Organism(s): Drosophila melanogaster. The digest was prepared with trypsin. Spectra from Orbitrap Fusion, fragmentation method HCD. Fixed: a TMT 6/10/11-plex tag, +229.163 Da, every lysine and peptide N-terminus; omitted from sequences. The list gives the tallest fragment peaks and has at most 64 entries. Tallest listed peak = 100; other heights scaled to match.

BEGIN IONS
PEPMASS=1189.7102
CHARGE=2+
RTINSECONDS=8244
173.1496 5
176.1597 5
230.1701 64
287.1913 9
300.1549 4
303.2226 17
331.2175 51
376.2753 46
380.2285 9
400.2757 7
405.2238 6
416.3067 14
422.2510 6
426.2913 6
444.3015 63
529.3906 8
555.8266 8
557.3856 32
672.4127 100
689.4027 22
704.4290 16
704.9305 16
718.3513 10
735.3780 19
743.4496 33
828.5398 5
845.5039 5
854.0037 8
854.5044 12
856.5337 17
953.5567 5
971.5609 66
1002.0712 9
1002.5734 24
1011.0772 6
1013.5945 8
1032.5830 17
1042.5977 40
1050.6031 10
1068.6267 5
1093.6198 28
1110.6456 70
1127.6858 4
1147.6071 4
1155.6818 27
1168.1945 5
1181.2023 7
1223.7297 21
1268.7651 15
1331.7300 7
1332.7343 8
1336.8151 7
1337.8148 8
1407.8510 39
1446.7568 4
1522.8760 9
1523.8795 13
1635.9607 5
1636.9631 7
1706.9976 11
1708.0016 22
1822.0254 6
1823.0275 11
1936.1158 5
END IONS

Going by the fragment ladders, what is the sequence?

Neutral precursor mass: 2377.406 Da, from m/z 1189.7102 at charge 2+.

Start at 19.018 (water plus a proton) and follow the y series from the C-terminus:
y1 376.2753: +357.2575 = K(+229.16)
y 689.4027: +313.1274 = a gap, not read here
y 845.5039: +156.1012 = R
y 1013.5945: +168.0906 = a gap, perhaps A + P
y 1110.6456: +97.0511 = P
y 1223.7297: +113.0841 = L/I
y 1336.8151: +113.0854 = L/I
y 1407.8510: +71.0359 = A
y 1522.8760: +115.0250 = D
y 1635.9607: +113.0847 = L/I
y 1706.9976: +71.0369 = A
y 1822.0254: +115.0278 = D
Final y -> MH+: 556.39 = a gap, not read here

From the N-terminus, the b series, with one proton (1.007) as its origin:
b1 331.2175: +330.2102 = T with the terminal +229.16
b2 444.3015: +113.0840 = L/I
b3 557.3856: +113.0841 = L/I
b4 672.4127: +115.0271 = D
b5 743.4496: +71.0369 = A
b6 856.5337: +113.0841 = L/I
b7 971.5609: +115.0272 = D
b8 1042.5977: +71.0368 = A
b9 1155.6818: +113.0841 = L/I
b10 1268.7651: +113.0833 = L/I

Combined: TLLDALDALLP[168.0906]R[313.1274]K. These steps give only the mass of each gap. L = Leu or Ile.

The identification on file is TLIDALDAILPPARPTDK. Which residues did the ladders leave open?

The gap of 168.0906 is PA, calculated 168.090.
The gap of 313.1274 is PTD, calculated 313.127.
Calculated mass 2377.399 Da; observed 2377.406 Da.

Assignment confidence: almost certain, 99%
Labelled peaks:
376.2753,y1
689.4027,y4
845.5039,y5
1013.5945,y7
1110.6456,y8
1223.7297,y9
1336.8151,y10
1407.8510,y11
704.4290,y11++
1522.8760,y12
1635.9607,y13
1706.9976,y14
854.0037,y14++
1822.0254,y15
331.2175,b1
444.3015,b2
557.3856,b3
672.4127,b4
743.4496,b5
856.5337,b6
971.5609,b7
1042.5977,b8
1155.6818,b9
1268.7651,b10
1002.0712,b17++
1093.6198,y8-NH3
426.2913,b2-H2O
953.5567,b7-H2O
303.2226,a1
416.3067,a2
529.3906,a3
828.5398,a6
1127.6858,a9
1181.2023,precursor-NH3++
300.1549,int(IDA)
422.2510,int(PPAR)
230.1701,intact tag
704.9305,y11++ isotope
854.5044,y14++ isotope
1337.8148,y10 isotope
1523.8795,y12 isotope
1636.9631,y13 isotope
1708.0016,y14 isotope
1823.0275,y15 isotope